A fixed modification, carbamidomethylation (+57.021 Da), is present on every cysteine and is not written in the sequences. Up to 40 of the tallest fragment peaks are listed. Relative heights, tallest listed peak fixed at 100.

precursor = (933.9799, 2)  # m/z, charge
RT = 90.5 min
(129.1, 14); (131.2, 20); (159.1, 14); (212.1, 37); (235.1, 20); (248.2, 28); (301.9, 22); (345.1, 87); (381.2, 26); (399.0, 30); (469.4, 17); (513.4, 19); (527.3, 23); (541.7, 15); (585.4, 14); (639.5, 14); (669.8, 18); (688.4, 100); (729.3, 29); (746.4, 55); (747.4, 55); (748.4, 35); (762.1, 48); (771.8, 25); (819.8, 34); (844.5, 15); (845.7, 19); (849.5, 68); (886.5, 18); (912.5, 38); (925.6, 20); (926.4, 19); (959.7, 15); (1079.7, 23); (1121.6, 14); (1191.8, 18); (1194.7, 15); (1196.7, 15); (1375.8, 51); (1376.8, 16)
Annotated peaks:
y2	248.2
y5	639.5
y7	849.5
y10	1191.8
y12	1375.8
y13++	762.1
y14++	819.8
b1	131.2
b3	345.1
y1-H2O	129.1
y8-H2O	959.7
b2-H2O	212.1
y12++ or b12++	688.4
y12 isotope	1376.8
Proposed peptide: [Carbamyl]-SVDFPSLTKPLFEDTK
ID confidence: good
Also possible: n/a
Mods: carbamylation on the N-terminus | Calculated mass: 1865.9411 Da | Precursor error: +2.2 ppm | Explained intensity: 47% | Bonds covered: 8 of 15 | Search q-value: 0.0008

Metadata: Source species: Methylorubrum extorquens PA1. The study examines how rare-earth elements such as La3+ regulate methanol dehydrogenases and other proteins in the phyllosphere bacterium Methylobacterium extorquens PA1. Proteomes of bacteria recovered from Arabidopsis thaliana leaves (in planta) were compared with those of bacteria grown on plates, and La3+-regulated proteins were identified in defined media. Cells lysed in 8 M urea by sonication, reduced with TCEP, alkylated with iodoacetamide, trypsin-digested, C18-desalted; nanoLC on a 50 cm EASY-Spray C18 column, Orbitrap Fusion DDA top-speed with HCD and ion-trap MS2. Sample conditions: strain: PA1; material: bacterial cells. The digesting enzyme was trypsin. Precursors were fragmented using HCD; instrument: Orbitrap Fusion. The fragment scans are low resolution (about ±0.5 m/z).